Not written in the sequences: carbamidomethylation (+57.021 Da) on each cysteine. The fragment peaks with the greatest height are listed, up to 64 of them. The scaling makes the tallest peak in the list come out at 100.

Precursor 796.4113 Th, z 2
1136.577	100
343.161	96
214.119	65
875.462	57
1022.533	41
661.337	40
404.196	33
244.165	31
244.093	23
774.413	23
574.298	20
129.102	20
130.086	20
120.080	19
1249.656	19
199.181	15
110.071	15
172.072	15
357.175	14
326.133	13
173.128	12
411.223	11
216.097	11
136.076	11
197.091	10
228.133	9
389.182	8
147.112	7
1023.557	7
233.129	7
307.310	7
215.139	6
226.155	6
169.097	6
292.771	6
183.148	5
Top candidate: VNEINFTLSGLCPK
Confidence: 99%
Other possibilities: none found
PTMs: only the fixed ones
Chemical formula: C70H114N18O22S
Mass error: +0.3 ppm
Explained intensity: 85%
Protein's organism: Flavobacterium johnsoniae
Measured neutral mass: 1590.808 Da
Residues whose order the peaks leave open: V1-N2, G10-L11
Annotated peaks:
1136.577	100 y10
343.161	96 b3
214.119	65 b2
875.462	57 y8
1022.533	41 y9
661.337	40 y6
404.196	33 y3
244.165	31 y2
244.093	23 internal NE
774.413	23 y7
574.298	20 y5
129.102	20 y1-H2O
130.086	20 y1-NH3
120.080	19 imm(F)
1249.656	19 y11
199.181	15 ?
110.071	15 ?
172.072	15 ?
357.175	14 internal NEI
326.133	13 b3-NH3
173.128	12 ?
411.223	11 ?
216.097	11 internal NE-CO
136.076	11 ?
197.091	10 b2-NH3
228.133	9 internal IN
389.182	8 ?
147.112	7 y1
1023.557	7 ?
233.129	7 ?
307.310	7 ?
215.139	6 internal TL
226.155	6 y2-H2O
169.097	6 ?
292.771	6 ?
183.148	5 ?

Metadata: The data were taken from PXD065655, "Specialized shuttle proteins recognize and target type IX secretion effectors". The sample derives from Flavobacterium johnsoniae. Sample details: strain: CJ1827 (streptomycin-resistant derivative of ATCC 17061); material: cell lysate; medium: Casitone Yeast Extract (CYE); extract: anti-GFP co-immunoprecipitation after DSSO cross-linking. The protein sample was treated with trypsin for digestion. Instrument = Q Exactive Plus. The peak lists were processed by MaxQuant, which moves fragments of known charge to their 1+ m/z.